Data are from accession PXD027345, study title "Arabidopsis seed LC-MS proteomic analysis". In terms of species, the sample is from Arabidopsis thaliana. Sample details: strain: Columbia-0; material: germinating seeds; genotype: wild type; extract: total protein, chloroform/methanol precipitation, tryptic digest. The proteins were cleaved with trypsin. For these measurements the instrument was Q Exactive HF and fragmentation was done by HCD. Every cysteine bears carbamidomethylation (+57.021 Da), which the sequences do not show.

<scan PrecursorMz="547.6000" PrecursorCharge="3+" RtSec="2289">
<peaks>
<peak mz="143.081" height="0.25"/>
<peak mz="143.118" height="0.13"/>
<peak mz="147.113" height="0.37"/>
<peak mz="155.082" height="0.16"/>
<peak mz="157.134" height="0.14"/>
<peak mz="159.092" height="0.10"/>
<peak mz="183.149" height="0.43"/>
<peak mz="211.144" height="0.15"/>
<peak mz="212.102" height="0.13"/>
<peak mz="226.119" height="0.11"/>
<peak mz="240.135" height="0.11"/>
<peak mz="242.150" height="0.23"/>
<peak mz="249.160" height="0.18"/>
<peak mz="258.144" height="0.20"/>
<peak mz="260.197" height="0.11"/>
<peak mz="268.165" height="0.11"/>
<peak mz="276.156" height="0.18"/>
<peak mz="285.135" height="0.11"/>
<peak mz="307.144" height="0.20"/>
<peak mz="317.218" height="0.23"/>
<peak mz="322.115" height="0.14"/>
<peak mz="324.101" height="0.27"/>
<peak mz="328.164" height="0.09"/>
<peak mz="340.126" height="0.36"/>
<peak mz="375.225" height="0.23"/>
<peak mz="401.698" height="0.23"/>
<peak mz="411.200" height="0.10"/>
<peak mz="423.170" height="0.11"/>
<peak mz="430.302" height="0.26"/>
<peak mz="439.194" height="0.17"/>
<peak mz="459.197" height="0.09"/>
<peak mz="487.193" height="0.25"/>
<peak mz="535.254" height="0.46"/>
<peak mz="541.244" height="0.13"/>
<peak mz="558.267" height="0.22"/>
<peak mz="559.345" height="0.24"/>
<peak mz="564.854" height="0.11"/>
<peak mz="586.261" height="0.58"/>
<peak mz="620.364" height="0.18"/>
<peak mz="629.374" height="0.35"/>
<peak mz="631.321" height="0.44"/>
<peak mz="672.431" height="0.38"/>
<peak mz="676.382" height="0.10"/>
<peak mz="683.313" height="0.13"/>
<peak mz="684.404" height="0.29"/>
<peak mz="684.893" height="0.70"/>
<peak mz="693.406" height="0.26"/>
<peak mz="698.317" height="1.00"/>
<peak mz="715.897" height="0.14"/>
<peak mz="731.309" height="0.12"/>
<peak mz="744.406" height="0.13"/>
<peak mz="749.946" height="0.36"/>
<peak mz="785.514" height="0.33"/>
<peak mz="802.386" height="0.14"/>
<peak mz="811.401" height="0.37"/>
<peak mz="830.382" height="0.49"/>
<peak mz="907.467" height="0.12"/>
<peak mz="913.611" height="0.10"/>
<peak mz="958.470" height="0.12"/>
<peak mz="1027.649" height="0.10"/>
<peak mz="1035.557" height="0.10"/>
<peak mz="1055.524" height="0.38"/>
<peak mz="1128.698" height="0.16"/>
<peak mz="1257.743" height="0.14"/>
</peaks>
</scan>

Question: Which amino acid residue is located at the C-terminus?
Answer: Lysine, i.e. K.

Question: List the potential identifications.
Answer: VSDHFPFIYCVEK 0.99

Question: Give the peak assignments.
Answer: {"y5": 698.317, "b5": 586.261, "b7": 830.382, "y4": 535.254, "y8": 1055.524, "y1": 147.113, "y6": 811.401, "int SDH": 340.126, "int SDHF": 487.193, "y3": 375.225, "a5": 558.267, "y2-H2O": 258.144, "y2": 276.156, "b4": 439.194, "int SDH-H2O": 322.115, "a7": 802.386, "b6": 683.313, "y7": 958.470, "int YCV": 423.170, "a4": 411.200}

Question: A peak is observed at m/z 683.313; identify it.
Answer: m/z: 683.313 | Ion: b6 | Description: the first 6 residues (VSDHFP), charge 1+